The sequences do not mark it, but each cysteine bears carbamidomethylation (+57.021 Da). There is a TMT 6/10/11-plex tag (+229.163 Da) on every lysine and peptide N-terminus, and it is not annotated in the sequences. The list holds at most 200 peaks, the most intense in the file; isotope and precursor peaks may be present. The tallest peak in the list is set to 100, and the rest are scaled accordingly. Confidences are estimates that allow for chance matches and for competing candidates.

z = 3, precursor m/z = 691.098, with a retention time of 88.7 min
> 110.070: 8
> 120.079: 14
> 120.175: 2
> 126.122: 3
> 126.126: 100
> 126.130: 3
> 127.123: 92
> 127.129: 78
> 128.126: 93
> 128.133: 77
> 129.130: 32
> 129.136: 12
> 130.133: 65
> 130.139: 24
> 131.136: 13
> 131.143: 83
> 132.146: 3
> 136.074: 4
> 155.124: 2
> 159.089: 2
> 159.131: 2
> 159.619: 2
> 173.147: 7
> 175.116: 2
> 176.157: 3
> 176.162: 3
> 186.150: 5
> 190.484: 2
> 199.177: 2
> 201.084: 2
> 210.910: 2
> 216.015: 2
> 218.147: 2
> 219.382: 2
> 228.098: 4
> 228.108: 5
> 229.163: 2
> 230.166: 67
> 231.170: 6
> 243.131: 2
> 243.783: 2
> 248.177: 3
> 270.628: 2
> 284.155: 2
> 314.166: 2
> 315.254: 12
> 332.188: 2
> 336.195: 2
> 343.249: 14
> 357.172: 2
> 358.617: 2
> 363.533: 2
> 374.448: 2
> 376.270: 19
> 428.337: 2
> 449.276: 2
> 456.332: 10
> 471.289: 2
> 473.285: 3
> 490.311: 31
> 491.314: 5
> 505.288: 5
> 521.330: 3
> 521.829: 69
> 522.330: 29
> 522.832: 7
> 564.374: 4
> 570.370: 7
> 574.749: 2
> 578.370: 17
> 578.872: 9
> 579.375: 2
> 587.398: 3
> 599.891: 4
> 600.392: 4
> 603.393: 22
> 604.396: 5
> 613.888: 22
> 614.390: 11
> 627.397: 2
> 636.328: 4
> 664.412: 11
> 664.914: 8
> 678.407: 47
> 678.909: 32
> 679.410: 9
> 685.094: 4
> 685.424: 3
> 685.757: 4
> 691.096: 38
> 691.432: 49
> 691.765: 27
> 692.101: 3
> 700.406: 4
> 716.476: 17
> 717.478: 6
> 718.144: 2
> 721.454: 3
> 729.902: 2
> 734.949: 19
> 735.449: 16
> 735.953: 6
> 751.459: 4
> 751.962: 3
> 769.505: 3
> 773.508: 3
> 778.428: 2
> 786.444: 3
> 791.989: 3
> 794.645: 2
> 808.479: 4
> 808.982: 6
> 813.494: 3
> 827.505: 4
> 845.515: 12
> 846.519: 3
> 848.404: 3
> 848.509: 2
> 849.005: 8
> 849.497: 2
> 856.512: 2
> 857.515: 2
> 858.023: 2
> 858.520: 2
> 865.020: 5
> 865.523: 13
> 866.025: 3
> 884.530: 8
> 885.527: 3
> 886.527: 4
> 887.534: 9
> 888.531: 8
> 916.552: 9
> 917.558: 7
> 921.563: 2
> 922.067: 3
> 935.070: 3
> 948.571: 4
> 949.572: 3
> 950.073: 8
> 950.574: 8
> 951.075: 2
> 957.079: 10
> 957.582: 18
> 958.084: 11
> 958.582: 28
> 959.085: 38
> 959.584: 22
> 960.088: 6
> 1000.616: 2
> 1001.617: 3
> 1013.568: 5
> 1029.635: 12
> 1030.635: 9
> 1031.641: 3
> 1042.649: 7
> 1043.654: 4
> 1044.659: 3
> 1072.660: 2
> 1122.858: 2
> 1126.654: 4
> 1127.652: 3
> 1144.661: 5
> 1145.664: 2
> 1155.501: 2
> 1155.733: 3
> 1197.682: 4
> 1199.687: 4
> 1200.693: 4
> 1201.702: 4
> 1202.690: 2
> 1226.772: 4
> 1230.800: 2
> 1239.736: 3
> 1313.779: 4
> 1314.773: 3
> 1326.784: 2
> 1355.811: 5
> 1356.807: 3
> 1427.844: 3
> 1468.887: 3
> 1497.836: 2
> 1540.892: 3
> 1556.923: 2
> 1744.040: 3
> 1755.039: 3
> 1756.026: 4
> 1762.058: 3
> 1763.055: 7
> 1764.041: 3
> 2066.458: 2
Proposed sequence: LLNKDLAELINK
Match probability: 0.99
Formula: C86[13C]12H170N19[15N]3O25 | Calculated monoisotopic mass: 2070.3021 Da | Bond coverage: 11 of 11 | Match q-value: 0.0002 | Organism: Mus musculus | Precursor neutral mass: 2070.272 Da | Order taken from the database: none
Peaks accounted for: 126.122 is reporter ion, 126.126 is reporter ion, 126.130 is reporter ion, 127.123 is reporter ion, 127.129 is reporter ion, 128.126 is reporter ion, 128.133 is reporter ion, 129.130 is reporter ion, 129.136 is reporter ion, 130.133 is reporter ion, 130.139 is reporter ion, 131.136 is reporter ion, 131.143 is reporter ion, 132.146 is reporter ion isotope, 201.084 is internal AE, 230.166 is cleaved tag, 231.170 is cleaved tag isotope, 243.131 is internal EL, 314.166 is internal LAE, 315.254 is a1, 343.249 is b1, 376.270 is y1, 428.337 is a2, 456.332 is b2, 473.285 is y2-NH3, 490.311 is y2, 491.314 is y2 isotope, 521.829 is b5 2+, 522.330 is b5 2+ isotope, 522.832 is b5 2+ 2nd isotope, 570.370 is b3, 578.370 is b6 2+, 578.872 is b6 2+ isotope, 579.375 is b6 2+ 2nd isotope, 603.393 is y3, 604.396 is y3 isotope, 613.888 is b7 2+, 614.390 is b7 2+ isotope, 678.407 is b8 2+, 678.909 is b8 2+ isotope, 679.410 is b8 2+ 2nd isotope, 685.094 is parent-H2O 3+, 685.424 is parent-H2O 3+ isotope, 685.757 is parent-H2O 3+ 2nd isotope, 691.096 is parent 3+, 691.432 is parent 3+ isotope, 691.765 is parent 3+ 2nd isotope, 692.101 is parent 3+ 3rd isotope, 700.406 is internal LNKD, 716.476 is y4, 717.478 is y4 isotope, 734.949 is b9 2+, 735.449 is b9 2+ isotope, 735.953 is b9 2+ 2nd isotope, 751.459 is y9 2+, 751.962 is y9 2+ isotope, 808.479 is y10 2+, 808.982 is y10 2+ isotope, 827.505 is y5-H2O, 845.515 is y5, 846.519 is y5 isotope, 848.509 is b11 2+, 856.512 is y11-NH3 2+, 865.020 is y11 2+, 916.552 is y6, 917.558 is y6 isotope, 1029.635 is y7, 1030.635 is y7 isotope, 1031.641 is y7 2nd isotope, 1042.649 is b5, 1043.654 is b5 isotope, 1044.659 is b5 2nd isotope, 1126.654 is y8-H2O, 1127.652 is y8-H2O isotope, 1144.661 is y8, 1145.664 is y8 isotope, 1155.733 is b6, 1226.772 is b7, 1355.811 is b8, 1356.807 is b8 isotope, 1468.887 is b9

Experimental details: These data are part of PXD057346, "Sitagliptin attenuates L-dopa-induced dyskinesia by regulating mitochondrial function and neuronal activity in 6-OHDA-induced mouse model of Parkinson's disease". The sample is from Mus musculus. Sample details: run type: fraction series; material: striatum; mixed conditions: vehicle + L-dopa and sitagliptin + L-dopa; fraction: fraction 03. Proteins were digested with trypsin. Instrument used: Orbitrap Exploris 240. Fragmentation used: HCD.